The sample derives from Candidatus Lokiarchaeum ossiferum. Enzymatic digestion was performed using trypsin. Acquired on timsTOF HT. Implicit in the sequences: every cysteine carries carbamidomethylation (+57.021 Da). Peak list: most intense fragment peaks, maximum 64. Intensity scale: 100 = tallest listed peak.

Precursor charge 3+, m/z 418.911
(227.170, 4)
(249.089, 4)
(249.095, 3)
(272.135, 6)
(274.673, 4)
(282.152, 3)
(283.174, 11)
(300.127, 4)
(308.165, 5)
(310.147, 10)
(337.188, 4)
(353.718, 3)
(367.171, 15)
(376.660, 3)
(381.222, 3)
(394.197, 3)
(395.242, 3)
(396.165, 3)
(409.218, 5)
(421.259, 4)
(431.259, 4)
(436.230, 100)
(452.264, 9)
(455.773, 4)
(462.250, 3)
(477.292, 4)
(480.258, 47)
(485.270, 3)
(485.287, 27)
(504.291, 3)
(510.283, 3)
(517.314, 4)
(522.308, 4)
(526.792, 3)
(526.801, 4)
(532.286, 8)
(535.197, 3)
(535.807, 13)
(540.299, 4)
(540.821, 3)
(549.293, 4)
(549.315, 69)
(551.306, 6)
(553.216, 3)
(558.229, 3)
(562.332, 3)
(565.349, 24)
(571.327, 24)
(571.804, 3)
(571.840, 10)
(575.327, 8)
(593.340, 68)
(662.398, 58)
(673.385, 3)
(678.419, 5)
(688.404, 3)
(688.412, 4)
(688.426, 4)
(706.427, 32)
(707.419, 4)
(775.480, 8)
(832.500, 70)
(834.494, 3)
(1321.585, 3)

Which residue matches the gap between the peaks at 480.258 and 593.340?
The step is 113.082; leucine or isoleucine (L/I) has residue mass 113.084 and matches it.

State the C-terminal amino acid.
Arginine (R).

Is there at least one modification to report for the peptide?
No reportable modification.

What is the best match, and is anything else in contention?
LATHGILLFNR
Confidence: almost certain, 99%
Competing matches: n/a

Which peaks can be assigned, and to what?
436.230 (y(3)), 549.315 (y(4)), 662.398 (y(5)), 775.480 (y(6)), 832.500 (y(7)), 485.287 (y(8)(2+)), 535.807 (y(9)(2+)), 571.327 (y(10)(2+)), 381.222 (y(10)(3+)), 480.258 (b(5)), 593.340 (b(6)), 706.427 (b(7)), 353.718 (b(7)(2+)), 540.821 (b(10)(2+)), 272.135 (y(2)-NH3), 532.286 (y(4)-NH3), 526.801 (y(9)-H2O(2+)), 562.332 (y(10)-H2O(2+)), 462.250 (b(5)-H2O), 575.327 (b(6)-H2O), 688.412 (b(7)-H2O), 452.264 (a(5)), 565.349 (a(6)), 367.171 (int(ATHG)), 409.218 (int(THGI))